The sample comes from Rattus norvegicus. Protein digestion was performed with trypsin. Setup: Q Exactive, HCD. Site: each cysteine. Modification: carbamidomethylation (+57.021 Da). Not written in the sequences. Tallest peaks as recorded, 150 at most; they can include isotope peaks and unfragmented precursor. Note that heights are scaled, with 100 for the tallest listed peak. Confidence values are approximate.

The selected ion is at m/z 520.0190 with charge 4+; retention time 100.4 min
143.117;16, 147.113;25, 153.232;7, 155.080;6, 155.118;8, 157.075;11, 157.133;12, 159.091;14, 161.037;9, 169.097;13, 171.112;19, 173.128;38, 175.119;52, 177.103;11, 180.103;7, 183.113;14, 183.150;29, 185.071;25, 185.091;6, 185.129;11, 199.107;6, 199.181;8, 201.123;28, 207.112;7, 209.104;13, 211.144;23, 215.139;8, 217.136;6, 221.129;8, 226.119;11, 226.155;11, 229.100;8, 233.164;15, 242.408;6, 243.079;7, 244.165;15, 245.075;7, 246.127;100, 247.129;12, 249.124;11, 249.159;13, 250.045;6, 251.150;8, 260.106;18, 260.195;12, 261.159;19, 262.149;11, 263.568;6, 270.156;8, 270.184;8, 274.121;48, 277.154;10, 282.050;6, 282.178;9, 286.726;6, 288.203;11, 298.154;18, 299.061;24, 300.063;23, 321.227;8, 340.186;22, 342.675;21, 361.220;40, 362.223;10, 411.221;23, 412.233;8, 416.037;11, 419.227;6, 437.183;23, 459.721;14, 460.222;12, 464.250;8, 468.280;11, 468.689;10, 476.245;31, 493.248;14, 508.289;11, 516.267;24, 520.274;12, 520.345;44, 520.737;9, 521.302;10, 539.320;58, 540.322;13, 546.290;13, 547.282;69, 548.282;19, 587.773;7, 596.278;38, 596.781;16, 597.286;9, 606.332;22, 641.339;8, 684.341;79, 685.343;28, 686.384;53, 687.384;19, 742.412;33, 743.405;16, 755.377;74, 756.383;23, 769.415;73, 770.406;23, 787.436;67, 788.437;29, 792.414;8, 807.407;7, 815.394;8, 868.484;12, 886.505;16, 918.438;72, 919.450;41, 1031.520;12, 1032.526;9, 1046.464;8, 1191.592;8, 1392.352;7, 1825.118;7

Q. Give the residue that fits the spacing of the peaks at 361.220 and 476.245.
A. That is a gap of 115.025, so it matches aspartate (D) (residue mass 115.027).

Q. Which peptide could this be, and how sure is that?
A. KPLEAFTVCLYAHADVSR
Match confidence: 0.99
Could also be: none close

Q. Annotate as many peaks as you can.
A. 173.128 TV-CO internal, 175.119 y1, 183.113 TV-H2O internal, 183.150 PL-CO internal, 201.123 TV internal, 209.104 AH internal, 211.144 PL internal, 221.129 FT-CO internal, 226.155 b2, 246.127 CL-CO internal, 247.129 CL-CO internal iso1, 249.124 FT internal, 249.159 LY-CO internal, 260.106 VC internal, 261.159 b5-H2O^2, 262.149 y2, 274.121 CL internal, 277.154 LY internal, 321.227 b3-H2O, 340.186 PLE internal, 342.675 y6^2, 361.220 y3, 362.223 y3 iso1, 411.221 PLEA internal, 419.227 AFTV internal, 437.183 CLY internal, 459.721 y8^2, 460.222 y8^2 iso1, 468.280 b4, 476.245 y4, 516.267 y9^2, 539.320 b5, 540.322 b5 iso1, 547.282 y5, 548.282 y5 iso1, 587.773 y10-NH3^2, 596.278 y10^2, 596.781 y10^2 iso1, 597.286 y10^2 iso2, 684.341 y6, 685.343 y6 iso1, 686.384 b6, 687.384 b6 iso1, 755.377 y7, 756.383 y7 iso1, 769.415 b7-H2O, 770.406 b7-NH3, 787.436 b7, 788.437 b7 iso1, 792.414 b14-H2O^2, 868.484 b8-H2O, 886.505 b8, 918.438 y8, 1031.520 y9, 1032.526 y9 iso1